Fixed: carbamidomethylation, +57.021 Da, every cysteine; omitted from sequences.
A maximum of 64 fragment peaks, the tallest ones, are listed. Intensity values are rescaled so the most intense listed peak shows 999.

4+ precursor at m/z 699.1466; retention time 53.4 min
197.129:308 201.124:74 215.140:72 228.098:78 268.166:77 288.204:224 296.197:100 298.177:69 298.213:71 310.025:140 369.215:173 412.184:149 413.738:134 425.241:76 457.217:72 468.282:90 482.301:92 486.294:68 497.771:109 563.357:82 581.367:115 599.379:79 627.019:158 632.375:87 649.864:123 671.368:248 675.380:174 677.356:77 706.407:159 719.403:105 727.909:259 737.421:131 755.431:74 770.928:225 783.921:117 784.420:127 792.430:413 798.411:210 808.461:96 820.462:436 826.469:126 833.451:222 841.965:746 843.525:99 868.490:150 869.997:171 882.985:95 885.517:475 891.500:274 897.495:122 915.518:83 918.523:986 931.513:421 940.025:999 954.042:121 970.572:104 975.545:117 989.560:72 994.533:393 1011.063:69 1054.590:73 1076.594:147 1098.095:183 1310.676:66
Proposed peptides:
#1 LALTTVSSAAPVVELGRQDPLSK(+43.01)ELR, probability 85%
#2 something unlisted, probability 15%
Chemical formula: C121H209N35O40; Calculated monoisotopic mass: 2792.5396 Da; Mass error: +6.3 ppm; Matched intensity: 59%; Bonds covered: 13 of 25; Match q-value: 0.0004; Protein match: Uncharacterized protein (NITINOP_1581, A0A0S4KQ46); Protein's organism: Candidatus Nitrospira; Precursor neutral mass: 2792.557 Da; Residues whose order the peaks leave open: L1-L3, T4-V6, G16-D19, P20-L21, S22-E24, L25-R26
Peak identities: 197.129 internal PV, 201.124 internal TV, 215.140 internal LT, 268.166 internal APV, 288.204 y2, 296.197 internal PVV, 298.177 internal PLS, 298.213 b3, 425.241 internal PVVE, 457.217 internal GRQD, 482.301 b5-H2O, 581.367 b6-H2O, 599.379 b6, 627.019 y16^3, 671.368 y11^2, 675.380 y5, 719.403 y12-NH3^2, 727.909 y12^2, 755.431 b8-H2O, 783.921 y13-NH3^2, 784.420 y13-NH3^2+i, 792.430 y13^2, 826.469 b9-H2O, 833.451 y14-NH3^2, 841.965 y14^2, 868.490 y7-NH3, 882.985 y15-NH3^2, 885.517 y7, 891.500 y15^2, 915.518 b10, 931.513 y16-NH3^2, 940.025 y16^2, 975.545 y17^2, 1011.063 y18^2, 1098.095 y20^2

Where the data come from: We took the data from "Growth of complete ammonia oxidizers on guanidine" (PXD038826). The sample is from Candidatus Nitrospira inopinata. Cells lysed in urea/thiourea, reduced with DTT, alkylated with iodoacetamide, trypsin digested, desalted on C18 ZipTips; nanoLC-MS on Q Exactive HF, Orbitrap MS 350-1550 m/z at 120,000 resolution. Protease: trypsin. MS2 spectra: HCD, acquired on Q Exactive HF.